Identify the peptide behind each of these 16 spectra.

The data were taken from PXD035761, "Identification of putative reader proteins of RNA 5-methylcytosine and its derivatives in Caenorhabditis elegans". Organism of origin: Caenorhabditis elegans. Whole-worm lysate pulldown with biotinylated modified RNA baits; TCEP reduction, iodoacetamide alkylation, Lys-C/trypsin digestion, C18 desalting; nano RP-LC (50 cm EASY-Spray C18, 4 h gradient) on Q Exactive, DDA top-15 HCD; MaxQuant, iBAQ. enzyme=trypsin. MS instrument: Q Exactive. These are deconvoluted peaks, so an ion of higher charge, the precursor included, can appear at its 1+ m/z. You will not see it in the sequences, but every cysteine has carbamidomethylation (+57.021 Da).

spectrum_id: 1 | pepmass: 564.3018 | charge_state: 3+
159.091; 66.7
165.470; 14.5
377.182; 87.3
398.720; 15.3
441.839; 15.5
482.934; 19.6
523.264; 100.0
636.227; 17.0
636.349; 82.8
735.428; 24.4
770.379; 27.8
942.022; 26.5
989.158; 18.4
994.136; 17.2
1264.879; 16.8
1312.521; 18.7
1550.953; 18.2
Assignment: FSDHVAIVSVIQGYR (confidence 90%)
Modifications: none
Elemental formula: C77H119N21O22
Theoretical neutral mass: 1689.8839 Da
Intensity explained: 40%
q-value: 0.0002
Measured neutral mass: 1689.884 Da
Matched peaks: y4 at 523.264, y5 at 636.349, b7 at 770.379, y6 at 735.428

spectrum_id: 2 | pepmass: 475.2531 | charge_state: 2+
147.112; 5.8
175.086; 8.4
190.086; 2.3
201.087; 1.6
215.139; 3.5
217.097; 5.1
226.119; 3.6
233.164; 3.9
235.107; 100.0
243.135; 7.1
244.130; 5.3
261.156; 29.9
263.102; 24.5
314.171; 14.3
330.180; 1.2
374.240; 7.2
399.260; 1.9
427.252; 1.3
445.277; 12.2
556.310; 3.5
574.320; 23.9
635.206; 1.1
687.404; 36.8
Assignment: DFLEAINK (confidence 99%)
Modifications: none
Elemental formula: C43H68N10O14
Theoretical neutral mass: 948.4916 Da
Intensity explained: 91%
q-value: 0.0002
Measured neutral mass: 948.492 Da
Matched peaks: a2 at 235.107, y6 at 687.404, y2 at 261.156, b2 at 263.102, y5 at 574.320, LEA internal at 314.171, y4 at 445.277, y3 at 374.240, LE internal at 243.135, y1 at 147.112, y2-NH3 at 244.130, LE-CO internal at 215.139, y5-H2O at 556.310, EA internal at 201.087, LEAI internal at 427.252

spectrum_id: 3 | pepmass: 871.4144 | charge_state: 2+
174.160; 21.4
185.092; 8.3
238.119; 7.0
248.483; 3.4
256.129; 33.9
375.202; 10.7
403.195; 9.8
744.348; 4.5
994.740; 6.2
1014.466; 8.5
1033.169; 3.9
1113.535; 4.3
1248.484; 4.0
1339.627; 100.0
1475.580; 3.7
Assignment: SPAFPEVTCTAFSTAR (confidence 90%)
Modifications: only the fixed ones
Elemental formula: C76H116N20O25S
Theoretical neutral mass: 1740.8141 Da
Intensity explained: 79%
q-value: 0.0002
Measured neutral mass: 1740.814 Da
Matched peaks: y12 at 1339.627, b3 at 256.129, a4 at 375.202, b4 at 403.195, y9 at 1014.466, b2 at 185.092, b3-H2O at 238.119, y10 at 1113.535

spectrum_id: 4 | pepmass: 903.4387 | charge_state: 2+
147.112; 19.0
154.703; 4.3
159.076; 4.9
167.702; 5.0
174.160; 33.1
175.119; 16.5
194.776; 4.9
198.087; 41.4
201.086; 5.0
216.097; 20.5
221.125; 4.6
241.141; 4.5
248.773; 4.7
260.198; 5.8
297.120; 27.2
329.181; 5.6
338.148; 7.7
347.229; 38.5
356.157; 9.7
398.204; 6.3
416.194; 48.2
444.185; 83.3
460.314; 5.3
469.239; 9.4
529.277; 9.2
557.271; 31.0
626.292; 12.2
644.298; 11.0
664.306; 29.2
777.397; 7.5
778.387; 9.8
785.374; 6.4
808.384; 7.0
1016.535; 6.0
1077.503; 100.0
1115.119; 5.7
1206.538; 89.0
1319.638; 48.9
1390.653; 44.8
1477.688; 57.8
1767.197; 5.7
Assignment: GSALSALEGQDISCIER (confidence 99%)
Modifications: only the fixed ones
Elemental formula: C73H124N22O29S
Theoretical neutral mass: 1804.8625 Da
Intensity explained: 54%
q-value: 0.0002
Measured neutral mass: 1804.863 Da
Matched peaks: y9 at 1077.503, y10 at 1206.538, y13 at 1477.688, y11 at 1319.638, y12 at 1390.653, b3-H2O at 198.087, y5 at 664.306, b3 at 216.097, y1 at 175.119, b6-H2O at 469.239, y6 at 777.397, b5-H2O at 398.204, b4 at 329.181, SA internal at 159.076

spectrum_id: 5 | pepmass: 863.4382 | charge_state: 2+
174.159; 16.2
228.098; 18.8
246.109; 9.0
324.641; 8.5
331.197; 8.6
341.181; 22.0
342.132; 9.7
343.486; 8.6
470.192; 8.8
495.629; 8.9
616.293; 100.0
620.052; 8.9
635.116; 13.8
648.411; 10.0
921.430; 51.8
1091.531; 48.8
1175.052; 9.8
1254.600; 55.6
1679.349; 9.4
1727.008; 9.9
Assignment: ASSLLYGLGFTPDEQK (confidence 90%)
Modifications: none
Elemental formula: C78H120N18O26
Theoretical neutral mass: 1724.8621 Da
Intensity explained: 72%
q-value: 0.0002
Measured neutral mass: 1724.862 Da
Matched peaks: y5 at 616.293, y11 at 1254.600, y8 at 921.430, y10 at 1091.531, b4-H2O at 341.181, b3-H2O at 228.098, PDE internal at 342.132, b3 at 246.109

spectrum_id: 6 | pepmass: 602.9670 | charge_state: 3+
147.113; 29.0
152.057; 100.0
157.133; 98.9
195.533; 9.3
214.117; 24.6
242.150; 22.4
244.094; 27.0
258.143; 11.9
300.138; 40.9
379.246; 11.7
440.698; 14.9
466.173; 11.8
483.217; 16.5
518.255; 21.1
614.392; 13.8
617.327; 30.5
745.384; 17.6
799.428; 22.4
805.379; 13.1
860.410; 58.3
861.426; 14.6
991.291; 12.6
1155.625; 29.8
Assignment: ALGLSNDYIDQVNEQK (confidence 90%)
Modifications: none
Elemental formula: C77H123N21O29
Theoretical neutral mass: 1805.8796 Da
Intensity explained: 52%
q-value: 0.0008
Measured neutral mass: 1805.879 Da
Matched peaks: a2 at 157.133, y7 at 860.410, y5 at 617.327, y1 at 147.113, DQ internal at 244.094, VN internal at 214.117, b3 at 242.150, y4 at 518.255, y6 at 745.384, y2-NH3 at 258.143

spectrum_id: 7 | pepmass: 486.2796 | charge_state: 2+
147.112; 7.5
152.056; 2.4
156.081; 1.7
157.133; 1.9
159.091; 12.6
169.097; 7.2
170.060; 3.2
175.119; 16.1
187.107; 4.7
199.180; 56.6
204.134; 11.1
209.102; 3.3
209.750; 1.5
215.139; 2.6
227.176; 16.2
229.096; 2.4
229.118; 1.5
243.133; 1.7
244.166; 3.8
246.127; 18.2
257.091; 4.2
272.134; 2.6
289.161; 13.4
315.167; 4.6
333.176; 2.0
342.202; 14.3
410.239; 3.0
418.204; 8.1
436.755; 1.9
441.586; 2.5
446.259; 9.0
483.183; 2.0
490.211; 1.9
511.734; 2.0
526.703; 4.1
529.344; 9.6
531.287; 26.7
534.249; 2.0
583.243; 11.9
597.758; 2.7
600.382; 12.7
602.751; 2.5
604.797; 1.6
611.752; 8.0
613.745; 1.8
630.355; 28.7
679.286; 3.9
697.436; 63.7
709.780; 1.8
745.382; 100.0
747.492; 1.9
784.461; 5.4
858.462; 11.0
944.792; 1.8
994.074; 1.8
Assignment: LLDVLENR (confidence 99%)
Modifications: none
Elemental formula: C42H74N12O14
Theoretical neutral mass: 970.5447 Da
Intensity explained: 54%
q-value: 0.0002
Measured neutral mass: 970.545 Da
Matched peaks: y6 at 745.382, a2 at 199.180, y5 at 630.355, y4 at 531.287, b2 at 227.176, y1 at 175.119, b3 at 342.202, y2 at 289.161, y7 at 858.462, y3 at 418.204, LE-CO internal at 215.139, y2-NH3 at 272.134, LE internal at 243.133, LD internal at 229.118

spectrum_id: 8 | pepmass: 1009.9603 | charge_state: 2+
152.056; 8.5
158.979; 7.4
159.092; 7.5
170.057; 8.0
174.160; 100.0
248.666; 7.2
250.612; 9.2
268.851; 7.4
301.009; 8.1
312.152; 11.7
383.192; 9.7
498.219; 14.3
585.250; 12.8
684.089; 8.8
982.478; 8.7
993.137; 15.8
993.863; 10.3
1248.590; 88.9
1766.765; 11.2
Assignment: (-17.03)-QSIADSWPMSLDDSEARK (confidence 90%)
Modifications: cyclisation to pyroglutamate on the N-terminus
Elemental formula: C85H131N23O32S
Theoretical neutral mass: 2017.9051 Da
Intensity explained: 41%
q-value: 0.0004
Measured neutral mass: 2017.906 Da
Matched peaks: y11 at 1248.590, b5 at 498.219, b6 at 585.250, b3 at 312.152, b4 at 383.192, W immonium at 159.092

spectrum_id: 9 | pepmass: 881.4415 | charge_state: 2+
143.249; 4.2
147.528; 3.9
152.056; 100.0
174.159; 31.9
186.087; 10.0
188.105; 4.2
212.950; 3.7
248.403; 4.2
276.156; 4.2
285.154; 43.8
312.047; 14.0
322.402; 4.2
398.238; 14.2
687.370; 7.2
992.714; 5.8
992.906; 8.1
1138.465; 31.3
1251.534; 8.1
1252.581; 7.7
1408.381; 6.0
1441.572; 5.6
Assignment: ANVIILSEDSSEIDEK (confidence 90%)
Modifications: none
Elemental formula: C74H124N18O31
Theoretical neutral mass: 1760.8680 Da
Intensity explained: 35%
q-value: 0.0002
Measured neutral mass: 1760.868 Da
Matched peaks: b3 at 285.154, y10 at 1138.465, b4 at 398.238, b2 at 186.087, y11 at 1251.534, y2 at 276.156

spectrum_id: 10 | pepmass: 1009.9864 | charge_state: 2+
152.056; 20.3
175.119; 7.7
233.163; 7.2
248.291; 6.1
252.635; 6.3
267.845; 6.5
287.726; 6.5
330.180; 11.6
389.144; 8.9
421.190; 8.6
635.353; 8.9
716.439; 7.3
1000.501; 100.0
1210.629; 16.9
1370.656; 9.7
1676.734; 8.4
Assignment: FLCVECPIPNQCVNLR (confidence 90%)
Modifications: only the fixed ones
Elemental formula: C86H139N25O25S3
Theoretical neutral mass: 2017.9536 Da
Intensity explained: 62%
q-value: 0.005
Measured neutral mass: 2017.958 Da
Matched peaks: y8 at 1000.501, y10 at 1210.629, y11 at 1370.656, b3 at 421.190, y1 at 175.119, a2 at 233.163

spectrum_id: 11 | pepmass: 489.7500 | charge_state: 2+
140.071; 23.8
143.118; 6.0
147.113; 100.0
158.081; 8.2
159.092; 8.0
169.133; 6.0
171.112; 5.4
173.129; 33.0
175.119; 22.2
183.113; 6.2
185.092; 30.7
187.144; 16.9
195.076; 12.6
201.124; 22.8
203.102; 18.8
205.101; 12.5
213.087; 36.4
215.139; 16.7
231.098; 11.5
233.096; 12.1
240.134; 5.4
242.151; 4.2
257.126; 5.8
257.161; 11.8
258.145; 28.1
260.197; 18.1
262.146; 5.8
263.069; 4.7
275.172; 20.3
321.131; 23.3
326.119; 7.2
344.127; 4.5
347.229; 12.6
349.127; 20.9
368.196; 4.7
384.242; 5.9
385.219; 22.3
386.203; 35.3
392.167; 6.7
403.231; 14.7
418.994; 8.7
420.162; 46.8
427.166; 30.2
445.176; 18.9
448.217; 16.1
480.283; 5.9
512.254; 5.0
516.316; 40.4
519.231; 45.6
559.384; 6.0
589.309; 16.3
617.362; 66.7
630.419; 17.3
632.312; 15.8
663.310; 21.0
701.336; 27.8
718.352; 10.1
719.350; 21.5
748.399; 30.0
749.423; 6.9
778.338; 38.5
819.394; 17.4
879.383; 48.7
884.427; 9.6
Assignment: ETMTLQQK (confidence 99%)
Modifications: none
Elemental formula: C40H71N11O15S
Theoretical neutral mass: 977.4852 Da
Intensity explained: 37%
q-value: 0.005
Measured neutral mass: 977.485 Da
Matched peaks: y1 at 147.113, y5 at 617.362, y4 at 516.316, b2-H2O at 213.087, y3-NH3 at 386.203, y6 at 748.399, y2-NH3 at 258.145, y3-H2O at 385.219, y2 at 275.172, b4-H2O at 445.176, a2 at 203.102, y3 at 403.231, y2-H2O at 257.161, b2 at 231.098, b3-H2O at 344.127

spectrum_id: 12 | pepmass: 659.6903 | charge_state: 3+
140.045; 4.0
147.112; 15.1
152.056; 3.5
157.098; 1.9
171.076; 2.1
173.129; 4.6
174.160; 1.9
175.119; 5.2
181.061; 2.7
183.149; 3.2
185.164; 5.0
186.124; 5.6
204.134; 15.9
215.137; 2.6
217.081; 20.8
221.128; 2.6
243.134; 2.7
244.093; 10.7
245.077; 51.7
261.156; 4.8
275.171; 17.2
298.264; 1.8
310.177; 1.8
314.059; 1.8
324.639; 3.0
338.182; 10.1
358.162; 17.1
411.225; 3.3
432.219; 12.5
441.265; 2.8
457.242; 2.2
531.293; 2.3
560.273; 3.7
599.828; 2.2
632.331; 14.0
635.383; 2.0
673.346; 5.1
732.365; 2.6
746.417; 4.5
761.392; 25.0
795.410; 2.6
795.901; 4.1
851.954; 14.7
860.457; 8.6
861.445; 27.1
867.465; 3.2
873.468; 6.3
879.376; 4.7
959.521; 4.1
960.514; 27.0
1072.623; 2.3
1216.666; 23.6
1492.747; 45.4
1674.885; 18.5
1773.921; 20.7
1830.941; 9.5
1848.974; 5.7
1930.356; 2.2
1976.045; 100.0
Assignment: TAGIFRDEREVAFPIAGK (confidence 90%)
Modifications: none
Elemental formula: C89H141N25O26
Theoretical neutral mass: 1976.0480 Da
Intensity explained: 32%
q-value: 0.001
Measured neutral mass: 1976.049 Da
Matched peaks: b13 at 1492.747, b7 at 761.392, y11 at 1216.666, b16 at 1773.921, y3 at 275.171, y2 at 204.134, y1 at 147.112, b15 2+ at 851.954, b17 at 1830.941, y2-H2O at 186.124, b12 2+ at 673.346, b14 2+ at 795.410, y11-H2O 2+ at 599.828

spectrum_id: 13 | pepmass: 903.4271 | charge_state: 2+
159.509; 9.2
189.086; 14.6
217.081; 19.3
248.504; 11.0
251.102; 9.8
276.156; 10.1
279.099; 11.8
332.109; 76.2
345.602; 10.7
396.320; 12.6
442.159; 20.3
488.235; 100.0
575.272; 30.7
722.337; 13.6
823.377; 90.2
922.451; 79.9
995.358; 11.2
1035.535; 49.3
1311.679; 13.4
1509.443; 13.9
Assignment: SEDYYLLVTFSPDEK (confidence 99%)
Modifications: none
Elemental formula: C83H120N16O29
Theoretical neutral mass: 1804.8407 Da
Intensity explained: 89%
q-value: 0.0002
Measured neutral mass: 1804.840 Da
Matched peaks: y4 at 488.235, y7 at 823.377, y8 at 922.451, b3 at 332.109, y9 at 1035.535, y5 at 575.272, DYY internal at 442.159, b2 at 217.081, a2 at 189.086, y6 at 722.337, y11 at 1311.679, DY internal at 279.099, y2 at 276.156, DY-CO internal at 251.102

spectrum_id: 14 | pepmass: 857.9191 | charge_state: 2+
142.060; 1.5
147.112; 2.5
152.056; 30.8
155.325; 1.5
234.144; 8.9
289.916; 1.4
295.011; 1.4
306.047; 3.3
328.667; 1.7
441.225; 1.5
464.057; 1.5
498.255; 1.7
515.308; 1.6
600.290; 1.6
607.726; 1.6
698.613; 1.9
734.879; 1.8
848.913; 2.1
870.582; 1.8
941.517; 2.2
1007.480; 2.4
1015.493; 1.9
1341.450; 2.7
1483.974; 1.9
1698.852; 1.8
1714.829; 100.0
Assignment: MDRELEQLTTTYSK (confidence 90%)
Modifications: none
Elemental formula: C72H119N19O27S
Theoretical neutral mass: 1713.8244 Da
Intensity explained: 66%
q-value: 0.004
Measured neutral mass: 1713.824 Da
Matched peaks: p at 1714.829, y2 at 234.144, y1 at 147.112, p-H2O 2+ at 848.913, b8 at 1015.493, y12 2+ at 734.879, y4 at 498.255, b10-H2O 2+ at 600.290

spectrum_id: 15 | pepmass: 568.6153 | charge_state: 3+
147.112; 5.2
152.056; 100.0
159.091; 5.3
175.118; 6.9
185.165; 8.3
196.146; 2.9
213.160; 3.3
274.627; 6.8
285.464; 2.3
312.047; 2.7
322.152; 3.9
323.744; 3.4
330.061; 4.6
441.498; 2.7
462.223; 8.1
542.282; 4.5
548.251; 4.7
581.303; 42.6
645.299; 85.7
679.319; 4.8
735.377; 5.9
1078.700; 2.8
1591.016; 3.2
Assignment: VIEEAPSSFVPPEM(+15.99)R (confidence 90%)
Modifications: oxidation on M14
Elemental formula: C75H118N18O25S
Theoretical neutral mass: 1702.8236 Da
Intensity explained: 52%
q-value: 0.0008
Measured neutral mass: 1702.824 Da
Matched peaks: y5 at 645.299, y5-CH4SO at 581.303, a2 at 185.165, y1 at 175.118, y4 2+ at 274.627, y4 at 548.251, b5 at 542.282, y2 at 322.152, b2 at 213.160

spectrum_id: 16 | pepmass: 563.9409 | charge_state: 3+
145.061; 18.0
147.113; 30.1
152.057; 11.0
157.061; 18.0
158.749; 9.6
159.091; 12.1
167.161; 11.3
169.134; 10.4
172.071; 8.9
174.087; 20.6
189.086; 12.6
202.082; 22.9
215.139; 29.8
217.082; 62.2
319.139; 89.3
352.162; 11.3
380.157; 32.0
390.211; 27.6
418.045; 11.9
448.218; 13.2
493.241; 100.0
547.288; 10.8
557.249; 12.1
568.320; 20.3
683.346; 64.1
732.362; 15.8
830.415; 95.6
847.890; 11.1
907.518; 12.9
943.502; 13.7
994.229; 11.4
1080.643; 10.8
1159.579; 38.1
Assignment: NSSEISEIFDGNLHK (confidence 99%)
Modifications: none
Elemental formula: C72H112N20O27
Theoretical neutral mass: 1688.8006 Da
Intensity explained: 35%
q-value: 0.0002
Measured neutral mass: 1688.801 Da
Matched peaks: y7 at 830.415, y6 at 683.346, y10 at 1159.579, y1 at 147.113, b2 at 202.082, a2 at 174.087, y5 at 568.320, y8 at 943.502